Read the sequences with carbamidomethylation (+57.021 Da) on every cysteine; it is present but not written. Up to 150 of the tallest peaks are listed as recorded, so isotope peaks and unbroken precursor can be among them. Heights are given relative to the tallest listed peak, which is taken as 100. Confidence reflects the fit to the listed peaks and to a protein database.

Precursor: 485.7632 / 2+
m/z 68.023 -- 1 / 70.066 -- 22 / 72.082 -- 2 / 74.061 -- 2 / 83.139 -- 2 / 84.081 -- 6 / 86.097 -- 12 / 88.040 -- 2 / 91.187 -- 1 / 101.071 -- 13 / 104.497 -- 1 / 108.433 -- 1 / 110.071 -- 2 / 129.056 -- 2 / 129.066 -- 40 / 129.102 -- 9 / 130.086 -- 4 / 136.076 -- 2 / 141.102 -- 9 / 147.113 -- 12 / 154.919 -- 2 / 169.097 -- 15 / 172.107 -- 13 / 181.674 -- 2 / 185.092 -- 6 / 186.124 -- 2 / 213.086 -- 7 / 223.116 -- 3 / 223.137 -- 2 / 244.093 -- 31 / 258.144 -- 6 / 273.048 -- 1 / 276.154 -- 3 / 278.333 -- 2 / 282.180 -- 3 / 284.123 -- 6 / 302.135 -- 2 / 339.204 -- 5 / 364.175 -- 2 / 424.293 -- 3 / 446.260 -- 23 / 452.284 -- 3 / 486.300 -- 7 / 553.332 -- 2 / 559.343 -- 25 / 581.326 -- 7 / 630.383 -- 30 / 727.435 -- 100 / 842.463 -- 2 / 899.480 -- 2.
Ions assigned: y1+ (147.113); y2+ (276.154); y4+ (446.260); y5+ (559.343); y6+ (630.383); y7+ (727.435); y8+ (842.463); y9+ (899.480); b2+ (129.066); b3+ (244.093); y1-H2O+ (129.102); y1-NH3+ (130.086); y2-H2O+ (258.144); a2+ (101.071); internal PA-CO (141.102); internal PA (169.097); internal DP-CO (185.092); internal DP (213.086); internal PAL (282.180); internal DPA (284.123); internal PALG (339.204); internal PALGL (452.284); internal PALGLE (581.326); Imm-P (70.066); Imm-K-NH3 (84.081); Imm-L/I (86.097); Imm-D (88.040)
Top candidate: AGDPALGLEK
Confidence in the match: 99%
Mods: none
Formula: C42H71N11O15
Monoisotopic mass: 969.5131 Da
Explained intensity: 87%
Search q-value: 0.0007
Precursor neutral mass: 969.512 Da
Order taken from the database: G7-L8

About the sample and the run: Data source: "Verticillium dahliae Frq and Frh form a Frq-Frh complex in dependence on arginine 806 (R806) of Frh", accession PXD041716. The specimen is from Verticillium dahliae JR2. Sample conditions: strain: JR2; material: mycelium; medium: simulated xylem medium; time: 2 days; extract: GFP pull-down eluate. Proteins were proteolysed with trypsin. The spectra were recorded on Q Exactive HF. Fragments with a clear isotope pattern were recalculated as singly charged ions.